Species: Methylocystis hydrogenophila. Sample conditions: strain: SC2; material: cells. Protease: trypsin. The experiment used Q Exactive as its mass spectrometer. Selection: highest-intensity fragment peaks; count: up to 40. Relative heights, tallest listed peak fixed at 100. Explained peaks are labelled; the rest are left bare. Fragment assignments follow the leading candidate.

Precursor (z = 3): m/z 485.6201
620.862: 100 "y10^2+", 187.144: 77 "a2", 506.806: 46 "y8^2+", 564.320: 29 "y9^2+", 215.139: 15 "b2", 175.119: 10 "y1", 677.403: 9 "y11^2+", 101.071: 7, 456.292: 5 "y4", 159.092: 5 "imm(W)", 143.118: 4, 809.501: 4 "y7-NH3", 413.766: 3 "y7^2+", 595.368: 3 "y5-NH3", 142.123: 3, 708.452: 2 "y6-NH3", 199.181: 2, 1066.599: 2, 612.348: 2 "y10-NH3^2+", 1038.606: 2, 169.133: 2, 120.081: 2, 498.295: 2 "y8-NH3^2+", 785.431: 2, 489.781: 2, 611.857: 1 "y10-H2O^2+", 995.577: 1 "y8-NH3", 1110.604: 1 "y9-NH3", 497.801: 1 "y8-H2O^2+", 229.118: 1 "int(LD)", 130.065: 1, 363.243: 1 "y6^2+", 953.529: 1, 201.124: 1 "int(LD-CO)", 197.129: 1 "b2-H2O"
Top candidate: TLLDWTIRPAIR
Match confidence: near certain, 99%
Mods: none
Chemical formula: C67H111N19O17
Calculated monoisotopic mass: 1453.8405 Da
Precursor error: -1.4 ppm
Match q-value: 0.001
Precursor neutral mass: 1453.838 Da
Residues the ladder does not order: I7-R8, P9-I11